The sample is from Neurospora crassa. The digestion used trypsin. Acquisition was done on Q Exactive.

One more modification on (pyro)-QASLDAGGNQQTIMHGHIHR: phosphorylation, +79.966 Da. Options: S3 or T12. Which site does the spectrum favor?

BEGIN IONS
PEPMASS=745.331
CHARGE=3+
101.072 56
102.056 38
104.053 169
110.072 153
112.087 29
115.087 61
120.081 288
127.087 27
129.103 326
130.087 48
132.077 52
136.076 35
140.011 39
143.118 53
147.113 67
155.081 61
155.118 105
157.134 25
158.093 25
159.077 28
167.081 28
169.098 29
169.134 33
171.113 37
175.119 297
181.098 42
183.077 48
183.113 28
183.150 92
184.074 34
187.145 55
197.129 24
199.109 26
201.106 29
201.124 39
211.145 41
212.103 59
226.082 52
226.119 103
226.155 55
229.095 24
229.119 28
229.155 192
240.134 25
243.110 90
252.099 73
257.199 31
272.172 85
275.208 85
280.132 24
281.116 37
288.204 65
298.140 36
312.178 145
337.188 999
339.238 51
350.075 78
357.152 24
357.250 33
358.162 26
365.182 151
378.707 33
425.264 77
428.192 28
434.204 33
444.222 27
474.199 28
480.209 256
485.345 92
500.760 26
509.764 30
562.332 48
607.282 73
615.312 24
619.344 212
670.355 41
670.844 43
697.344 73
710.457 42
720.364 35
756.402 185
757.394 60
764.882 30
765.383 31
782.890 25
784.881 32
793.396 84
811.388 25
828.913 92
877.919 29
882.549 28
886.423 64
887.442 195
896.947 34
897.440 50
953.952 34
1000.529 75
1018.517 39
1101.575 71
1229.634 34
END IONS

Answer: S3 ((pyro)-QAS(ph)LDAGGNQQTIMHGHIHR). On the basis of b_3 at 350.075, y_14++ at 793.396 and y_15++ at 828.913, the site that fits is S3, not T12.

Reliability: fairly confident
Assignments: 175.119 y_1; 312.178 y_2; 425.264 y_3; 619.344 y_5; 756.402 y_6; 378.707 y_6++; 887.442 y_7; 444.222 y_7++; 1000.529 y_8; 500.760 y_8++; 1101.575 y_9; 1229.634 y_10; 615.312 y_10++; 764.882 y_13++; 793.396 y_14++; 828.913 y_15++; 886.423 y_16++; 183.077 b_2; 350.075 b_3; 158.093 y_1-NH3; 670.844 y_11-NH3++; 784.881 y_14-NH3++; 877.919 y_16-NH3++; 252.099 b_3-H3PO4; 365.182 b_4-H3PO4; 480.209 b_5-H3PO4; 155.081 a_2; 229.095 int(GGN); 357.152 int(GGNQ); 428.192 int(GNQQ); 101.072 imm. Q; 104.053 imm. M; 110.072 imm. H; 112.087 imm. R-NH3; 765.383 y_13++ isotope